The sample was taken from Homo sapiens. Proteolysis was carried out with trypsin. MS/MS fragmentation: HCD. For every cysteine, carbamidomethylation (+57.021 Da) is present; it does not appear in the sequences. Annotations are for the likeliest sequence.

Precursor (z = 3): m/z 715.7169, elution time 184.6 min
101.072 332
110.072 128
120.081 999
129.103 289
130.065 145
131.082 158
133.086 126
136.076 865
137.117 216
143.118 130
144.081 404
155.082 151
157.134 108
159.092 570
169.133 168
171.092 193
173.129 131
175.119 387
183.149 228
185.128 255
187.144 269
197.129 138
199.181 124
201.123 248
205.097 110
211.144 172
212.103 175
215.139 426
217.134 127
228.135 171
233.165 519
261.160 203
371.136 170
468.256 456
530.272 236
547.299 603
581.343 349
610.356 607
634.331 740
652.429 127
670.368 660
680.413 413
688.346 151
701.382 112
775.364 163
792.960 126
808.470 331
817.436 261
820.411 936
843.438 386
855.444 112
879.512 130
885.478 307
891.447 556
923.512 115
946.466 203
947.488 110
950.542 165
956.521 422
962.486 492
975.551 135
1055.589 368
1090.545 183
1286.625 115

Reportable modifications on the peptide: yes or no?
No modifications to list.

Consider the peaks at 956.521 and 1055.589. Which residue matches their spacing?
Gap of 99.068 observed, consistent with residue mass 99.068 for valine (V).

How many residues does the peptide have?
Length: 18 residues.

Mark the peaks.
175.119 → y1
547.299 → y4
634.331 → y5
820.411 → y6
891.447 → y7
962.486 → y8
1090.545 → y9
885.478 → y15++
261.160 → b2
843.438 → b7
956.521 → b8
1055.589 → b9
530.272 → y4-NH3
233.165 → a2
228.135 → int VQ
468.256 → int DPRV
581.343 → int PRVDI
680.413 → int PRVDIV
101.072 → immonium Q
120.081 → immonium F
159.092 → immonium W

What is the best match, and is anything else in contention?
IFDPRVDIVQAAWSPFQR
Posterior probability: 99%
Competing matches: nothing close

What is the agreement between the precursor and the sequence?
We calculate m/z 715.7128, so the error is +5.7 ppm.

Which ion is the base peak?
The ion immonium F gives the peak at m/z 120.081; it corresponds to the immonium ion of phenylalanine.